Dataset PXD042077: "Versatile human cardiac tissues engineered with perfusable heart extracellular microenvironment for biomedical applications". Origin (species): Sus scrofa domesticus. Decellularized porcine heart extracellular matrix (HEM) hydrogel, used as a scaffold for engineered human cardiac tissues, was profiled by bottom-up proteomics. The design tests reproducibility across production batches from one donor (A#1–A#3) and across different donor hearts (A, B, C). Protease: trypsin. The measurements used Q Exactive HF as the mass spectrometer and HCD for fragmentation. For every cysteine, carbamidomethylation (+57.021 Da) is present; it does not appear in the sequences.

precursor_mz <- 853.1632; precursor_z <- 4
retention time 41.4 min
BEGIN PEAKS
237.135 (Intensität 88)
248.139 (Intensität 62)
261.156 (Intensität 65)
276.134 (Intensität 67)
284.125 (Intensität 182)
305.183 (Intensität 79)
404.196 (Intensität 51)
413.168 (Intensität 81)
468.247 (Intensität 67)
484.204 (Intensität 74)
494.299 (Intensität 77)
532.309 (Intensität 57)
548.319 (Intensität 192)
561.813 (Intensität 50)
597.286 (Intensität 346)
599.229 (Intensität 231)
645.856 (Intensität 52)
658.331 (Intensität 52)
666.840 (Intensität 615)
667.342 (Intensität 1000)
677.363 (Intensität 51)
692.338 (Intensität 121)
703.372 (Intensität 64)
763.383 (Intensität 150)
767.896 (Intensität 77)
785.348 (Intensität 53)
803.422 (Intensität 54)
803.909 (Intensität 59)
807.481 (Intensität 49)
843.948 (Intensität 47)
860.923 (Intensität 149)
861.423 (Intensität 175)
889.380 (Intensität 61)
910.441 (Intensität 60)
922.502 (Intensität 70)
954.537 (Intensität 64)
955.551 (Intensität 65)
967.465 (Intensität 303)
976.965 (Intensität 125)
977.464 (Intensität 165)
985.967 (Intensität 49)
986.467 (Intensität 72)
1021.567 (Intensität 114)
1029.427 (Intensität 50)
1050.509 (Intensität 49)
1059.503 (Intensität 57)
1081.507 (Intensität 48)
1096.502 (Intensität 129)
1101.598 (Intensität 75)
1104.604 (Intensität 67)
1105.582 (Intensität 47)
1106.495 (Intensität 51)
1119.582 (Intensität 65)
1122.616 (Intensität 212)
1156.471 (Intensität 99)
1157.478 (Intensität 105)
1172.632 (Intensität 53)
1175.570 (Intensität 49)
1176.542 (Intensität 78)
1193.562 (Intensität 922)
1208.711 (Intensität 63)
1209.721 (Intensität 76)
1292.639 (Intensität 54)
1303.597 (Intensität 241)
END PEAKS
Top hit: VHKLTIDDVTPADEADYSFVPEGFACNLSAK
Match probability: 99%
Competing matches: none close
Modifications: only the fixed ones; Monoisotopic mass: 3408.6184 Da; Intensity explained: 58%; Bonds covered: 20 of 30; Order taken from the database: V1-H2, K3-D7, P11-A12, Y17-S18, N27-L28, S29-K31
Explained peaks: 305.18 is y3, 532.31 is y5, 692.34 is y6, 763.38 is y7, 910.44 is y8, 967.47 is y9, 1096.50 is y10, 1193.56 is y11, 597.29 is y11++, 1292.64 is y12, 237.14 is b2, 807.48 is b7, 922.50 is b8, 1021.57 is b9, 1122.62 is b10, 561.81 is b10++, 645.86 is b12++, 703.37 is b13++, 767.90 is b14++, 803.42 is b15++, 860.92 is b16++, 985.97 is b18++, 1059.50 is b19++, 1175.57 is y11-H2O, 1176.54 is y11-NH3, 1104.60 is b10-H2O, 1105.58 is b10-NH3, 976.97 is b18-H2O++, 977.46 is b18-NH3++, 1050.51 is b19-H2O++, 276.13 is int. GFA, 284.13 is int. PAD, 413.17 is int. PADE, 484.20 is int. PADEA, 599.23 is int. PADEAD, 861.42 is b16++ iso1, 986.47 is b18++ iso1